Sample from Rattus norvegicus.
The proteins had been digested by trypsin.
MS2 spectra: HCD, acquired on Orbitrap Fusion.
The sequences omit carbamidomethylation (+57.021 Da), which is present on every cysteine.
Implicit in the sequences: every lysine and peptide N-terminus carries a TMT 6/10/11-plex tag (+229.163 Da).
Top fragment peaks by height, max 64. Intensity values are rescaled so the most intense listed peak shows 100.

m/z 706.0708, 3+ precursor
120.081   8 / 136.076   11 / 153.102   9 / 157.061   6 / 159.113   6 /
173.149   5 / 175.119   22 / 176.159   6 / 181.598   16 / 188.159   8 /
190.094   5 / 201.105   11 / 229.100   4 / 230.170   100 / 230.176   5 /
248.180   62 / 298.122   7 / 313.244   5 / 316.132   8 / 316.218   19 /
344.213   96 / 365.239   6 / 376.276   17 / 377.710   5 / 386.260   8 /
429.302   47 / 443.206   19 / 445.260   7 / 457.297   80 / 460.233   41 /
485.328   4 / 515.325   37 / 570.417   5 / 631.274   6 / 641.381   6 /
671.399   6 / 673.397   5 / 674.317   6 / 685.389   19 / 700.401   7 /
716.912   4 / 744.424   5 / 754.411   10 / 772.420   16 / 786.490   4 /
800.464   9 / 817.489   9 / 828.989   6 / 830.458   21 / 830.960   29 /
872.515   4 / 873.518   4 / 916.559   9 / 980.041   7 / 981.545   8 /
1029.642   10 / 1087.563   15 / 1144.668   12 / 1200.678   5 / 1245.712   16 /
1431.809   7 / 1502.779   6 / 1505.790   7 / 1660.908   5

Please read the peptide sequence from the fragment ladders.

A precursor at m/z 706.0708 with charge 3+ means a neutral mass of 2115.191 Da.

y series, C-terminal end first, starting from the mass of water plus a proton (19.018):
y1 175.119: +156.101 = R
y? 460.233: +285.114 = a gap of unknown composition
y? 817.489: +357.256 = K(+229.16)
y? 916.559: +99.070 = V
y? 1029.642: +113.083 = L/I
y? 1144.668: +115.026 = D
y? 1245.712: +101.044 = T
y? 1431.809: +186.097 = a mass that would fit W, or S + V
From the end of the y ladder to the whole peptide (MH+): 684.39 = a gap of unknown composition

The b series goes from the N-terminus, and its starting value is a proton (1.007):
b1 344.213: +343.206 = N with the terminal +229.16
b2 457.297: +113.084 = L/I
b4 685.389: +228.092 = a mass that would fit D + L/I, or E + V, or M + P, or N + N
b5 772.420: +87.031 = S
b? 1087.563: +315.143 = a gap of unknown composition

b 772.420 plus y 1245.712 differs from the neutral mass plus two protons by 99.07 = V

Sequence with mass gaps: NL[gap 228.092]SVTDLVK[gap 285.114]R. L stands for leucine or isoleucine, which have the same mass.

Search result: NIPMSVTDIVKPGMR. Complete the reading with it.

- PM: calculated 228.093, observed 228.092
- PGM: calculated 285.115, observed 285.114
The peptide's calculated mass is 2115.195 Da.

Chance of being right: 99%
Fragment ions: 175.12 y1, 201.11 int PM-28, 229.10 int PM, 230.17 cleaved tag, 298.12 int PMS-18, 316.13 int PMS, 316.22 a1, 344.21 b1, 429.30 a2, 443.21 y4-17, 457.30 b2, 460.23 y4, 515.33 y7^2+, 570.42 int IVK, 631.27 int PMSVTD, 685.39 b4, 700.40 prec-17^3+, 744.42 a5, 754.41 b5-18, 772.42 b5, 800.46 y5-17, 817.49 y5, 828.99 b11^2+, 830.46 y13^2+, 830.96 y13^2+ M+1, 916.56 y6, 1029.64 y7, 1087.56 b8, 1144.67 y8, 1245.71 y9, 1431.81 y11